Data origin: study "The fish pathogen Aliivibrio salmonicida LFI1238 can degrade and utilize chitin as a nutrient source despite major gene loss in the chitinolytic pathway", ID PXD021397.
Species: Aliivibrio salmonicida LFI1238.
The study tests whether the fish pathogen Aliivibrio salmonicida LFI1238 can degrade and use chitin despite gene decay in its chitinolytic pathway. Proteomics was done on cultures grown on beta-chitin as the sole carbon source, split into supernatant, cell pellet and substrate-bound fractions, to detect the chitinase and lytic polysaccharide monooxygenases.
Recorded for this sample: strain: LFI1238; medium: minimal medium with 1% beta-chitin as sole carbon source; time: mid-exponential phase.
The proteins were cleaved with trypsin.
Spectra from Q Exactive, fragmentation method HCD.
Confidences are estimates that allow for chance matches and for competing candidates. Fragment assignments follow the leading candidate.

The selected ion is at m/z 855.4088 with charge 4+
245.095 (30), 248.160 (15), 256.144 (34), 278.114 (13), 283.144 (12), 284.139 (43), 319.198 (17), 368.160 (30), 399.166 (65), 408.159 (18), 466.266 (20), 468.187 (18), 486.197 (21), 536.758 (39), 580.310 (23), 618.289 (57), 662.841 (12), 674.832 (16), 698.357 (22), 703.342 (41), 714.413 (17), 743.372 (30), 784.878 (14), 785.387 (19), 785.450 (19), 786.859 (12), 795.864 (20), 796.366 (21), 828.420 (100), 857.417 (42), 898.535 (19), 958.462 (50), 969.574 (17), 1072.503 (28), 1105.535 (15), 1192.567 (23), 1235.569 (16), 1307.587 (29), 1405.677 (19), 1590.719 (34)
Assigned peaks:
- 248.16: y2 +TK
- 319.20: y3 +A
- 466.27: y4 +F
- 580.31: y5 +N
- 743.37: y6 +Y
- 857.42: y7 +N
- 958.46: y8 +T
- 1105.54: y9 +F
- 1192.57: y10 +S
- 1307.59: y11 +D
- 1590.72: y13 +PW
- 795.86: y13^2
- 828.42: b7
- 1072.50: b9 +PM(+15.99)
- 536.76: b9^2
- 1235.57: b10 +Y
- 618.29: b10^2
- 674.83: b11^2 +L
- 1405.68: b12 +G
- 703.34: b12^2
- 784.88: b13^2 +Y
- 786.86: y13-H2O^2
- 245.10: int PM(+15.99)
- 256.14: int PW-CO
- 278.11: int NY
- 284.14: int PW
- 368.16: int GYF
- 399.17: int PWD
- 408.16: int PM(+15.99)Y
- 486.20: int PWDS
- 796.37: y13^2 M+1
Call: SQLDRIDPM(+15.99)YLGYFIPWDSFTNYNFATK, probability 99%
Precursor mass error: +1.3 ppm; Bonds covered: 17 of 27; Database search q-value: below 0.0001; Organism: Aliivibrio salmonicida; Measured neutral mass: 3417.606 Da